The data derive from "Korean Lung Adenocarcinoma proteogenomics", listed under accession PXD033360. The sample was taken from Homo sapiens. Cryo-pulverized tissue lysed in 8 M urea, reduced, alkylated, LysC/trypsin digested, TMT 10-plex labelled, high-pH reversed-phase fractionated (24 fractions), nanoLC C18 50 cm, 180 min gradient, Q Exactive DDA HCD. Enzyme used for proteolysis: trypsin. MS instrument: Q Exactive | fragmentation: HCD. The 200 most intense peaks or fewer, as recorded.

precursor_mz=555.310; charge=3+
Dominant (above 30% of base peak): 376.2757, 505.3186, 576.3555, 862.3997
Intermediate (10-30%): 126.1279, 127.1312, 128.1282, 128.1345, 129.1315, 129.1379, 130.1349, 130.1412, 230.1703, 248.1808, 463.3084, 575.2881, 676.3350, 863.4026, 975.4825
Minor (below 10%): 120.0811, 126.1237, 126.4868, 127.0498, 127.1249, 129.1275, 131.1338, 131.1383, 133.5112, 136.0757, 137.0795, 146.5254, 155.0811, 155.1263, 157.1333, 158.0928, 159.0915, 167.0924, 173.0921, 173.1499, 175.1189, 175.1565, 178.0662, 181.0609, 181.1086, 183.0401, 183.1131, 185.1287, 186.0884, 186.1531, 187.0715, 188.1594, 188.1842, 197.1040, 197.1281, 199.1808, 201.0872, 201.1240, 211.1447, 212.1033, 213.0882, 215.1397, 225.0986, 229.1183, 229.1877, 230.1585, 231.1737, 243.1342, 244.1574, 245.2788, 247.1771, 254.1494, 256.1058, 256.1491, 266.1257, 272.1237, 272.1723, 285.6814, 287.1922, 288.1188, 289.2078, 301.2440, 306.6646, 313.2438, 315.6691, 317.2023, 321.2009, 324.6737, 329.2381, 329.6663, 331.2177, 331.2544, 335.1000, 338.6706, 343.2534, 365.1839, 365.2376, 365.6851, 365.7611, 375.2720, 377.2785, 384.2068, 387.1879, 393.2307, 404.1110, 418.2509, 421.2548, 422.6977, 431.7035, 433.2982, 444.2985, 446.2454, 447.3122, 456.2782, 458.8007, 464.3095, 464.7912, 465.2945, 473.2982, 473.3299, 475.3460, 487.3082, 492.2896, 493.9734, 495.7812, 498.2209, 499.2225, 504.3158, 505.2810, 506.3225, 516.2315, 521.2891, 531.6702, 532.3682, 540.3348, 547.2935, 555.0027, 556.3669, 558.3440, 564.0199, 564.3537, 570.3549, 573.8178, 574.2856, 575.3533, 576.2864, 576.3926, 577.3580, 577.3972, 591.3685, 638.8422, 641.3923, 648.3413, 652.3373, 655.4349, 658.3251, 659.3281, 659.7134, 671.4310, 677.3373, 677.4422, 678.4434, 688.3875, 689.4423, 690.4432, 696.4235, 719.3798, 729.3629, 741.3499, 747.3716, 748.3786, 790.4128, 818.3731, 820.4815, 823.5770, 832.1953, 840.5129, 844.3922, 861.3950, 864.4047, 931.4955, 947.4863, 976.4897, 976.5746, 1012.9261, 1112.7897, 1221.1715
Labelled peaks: 376.2757 is y1 +K[+229.1629]; 505.3186 is y2 +E; 576.3555 is y3 +A; 689.4423 is y4 +L; 317.2023 is b1 +[+229.1629]-S; 446.2454 is b2 +E; 575.2881 is b3 +E; 676.3350 is b4 +T; 747.3716 is b5 +A; 862.3997 is b6 +D; 975.4825 is b7 +L; 487.3082 is y2-H2O; 244.1574 is y2-H2O 2+; 558.3440 is y3-H2O; 671.4310 is y4-H2O; 658.3251 is b4-H2O; 729.3629 is b5-H2O; 844.3922 is b6-H2O; 289.2078 is a1; 418.2509 is a2; 547.2935 is a3; 648.3413 is a4; 719.3798 is a5; 947.4863 is a7; 155.0811 is int TA-H2O; 157.1333 is int LA-CO; 173.0921 is int TA; 185.1287 is int LA; 187.0715 is int AD; 201.0872 is int AE; 201.1240 is int DL-CO; 229.1183 is int DL; 288.1188 is int TAD; 230.1703 is tag ion; 126.1237 is reporter; 126.1279 is reporter; 127.1249 is reporter; 127.1312 is reporter; 128.1282 is reporter; 128.1345 is reporter; 129.1275 is reporter; 129.1315 is reporter; 129.1379 is reporter; 130.1349 is reporter; 130.1412 is reporter; 131.1338 is reporter; 131.1383 is reporter; 231.1737 is tag ion M+1; 377.2785 is y1 M+1; 506.3225 is y2 M+1; 576.2864 is b3 M+1; 577.3580 is y3 M+1; 659.3281 is b4-H2O M+1; 677.3373 is b4 M+1; 690.4432 is y4 M+1; 748.3786 is b5 M+1; 863.4026 is b6 M+1; 864.4047 is b6 M+2; 976.4897 is b7 M+1
First choice: [+229.1629]-SEETADLLAEK[+229.1629], very high, 99%
Mods: a TMT 6/10/11-plex tag on the N-terminus and a TMT 6/10/11-plex tag on K11 | Calculated mass: 1662.9082 Da | Share of listed intensity explained: 78% | Backbone bonds with an ion: 10 of 10 | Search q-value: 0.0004 | Protein: Merlin (NF2, P35240) | Position in protein: 377-387 | Taxon: Homo sapiens